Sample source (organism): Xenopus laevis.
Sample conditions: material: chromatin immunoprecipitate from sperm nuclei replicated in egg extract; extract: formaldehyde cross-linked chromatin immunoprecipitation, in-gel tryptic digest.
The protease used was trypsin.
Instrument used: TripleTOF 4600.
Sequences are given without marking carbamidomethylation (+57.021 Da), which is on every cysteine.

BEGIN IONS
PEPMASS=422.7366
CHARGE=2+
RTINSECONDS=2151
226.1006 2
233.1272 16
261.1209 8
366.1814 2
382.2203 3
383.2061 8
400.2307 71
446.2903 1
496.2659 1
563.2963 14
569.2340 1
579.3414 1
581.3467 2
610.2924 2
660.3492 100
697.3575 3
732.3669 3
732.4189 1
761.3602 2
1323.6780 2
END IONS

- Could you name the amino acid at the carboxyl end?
  R, arginine.

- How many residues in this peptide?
  It contains 7 residues.

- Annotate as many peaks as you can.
  PY-CO internal = 233.1272 | PY internal = 261.1209 | y3-H2O = 382.2203 | y3-NH3 = 383.2061 | y3 = 400.2307 | y4 = 563.2963 | y5 = 660.3492

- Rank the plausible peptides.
  LAPYPQR
P(correct): 0.98

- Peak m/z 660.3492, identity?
  m/z 660.3492 is assigned as y5, that is, the last 5 residues (PYPQR), charge 1+.

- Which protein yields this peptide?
  Hypoxia up-regulated protein 1 (hyou1, Q566I3), residues 461 to 467; it is shared, with other genes numbering 3.